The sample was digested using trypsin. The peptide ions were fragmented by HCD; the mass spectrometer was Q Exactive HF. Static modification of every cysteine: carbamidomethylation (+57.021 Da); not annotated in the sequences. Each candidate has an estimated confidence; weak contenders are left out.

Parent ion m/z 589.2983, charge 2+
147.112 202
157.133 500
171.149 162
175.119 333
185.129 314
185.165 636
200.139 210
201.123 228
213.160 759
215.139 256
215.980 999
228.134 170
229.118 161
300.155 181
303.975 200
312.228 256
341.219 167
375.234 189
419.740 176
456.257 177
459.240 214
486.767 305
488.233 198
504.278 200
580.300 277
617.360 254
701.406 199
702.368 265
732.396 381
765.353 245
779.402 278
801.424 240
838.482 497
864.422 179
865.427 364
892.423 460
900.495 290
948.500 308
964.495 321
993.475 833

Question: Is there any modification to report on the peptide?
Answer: No reportable modification.

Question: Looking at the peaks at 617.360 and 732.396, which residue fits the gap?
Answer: The difference is 115.036, which corresponds to aspartate (D), residue mass 115.027.

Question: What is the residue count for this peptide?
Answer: Number of residues: 10.

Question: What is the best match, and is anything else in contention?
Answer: ALTCDLESLR
Posterior probability: 99%
Other candidates: none found

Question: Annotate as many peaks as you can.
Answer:
993.48: y8
157.13: a2
892.42: y7
732.40: y6
175.12: y1
185.13: b2
580.30: precursor-H2O++
617.36: y5
504.28: y4
488.23: y8-H2O++
375.23: y3

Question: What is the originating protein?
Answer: Glial fibrillary acidic protein (GFAP, Q28115), residues 287 to 296.

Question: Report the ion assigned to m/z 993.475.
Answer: What appears at m/z 993.475 is y8, namely the last 8 residues (TCDLESLR), charge 1+.

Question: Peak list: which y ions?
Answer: y1, y3, y4, y5, y6, y7 and y8.

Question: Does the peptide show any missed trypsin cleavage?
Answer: No.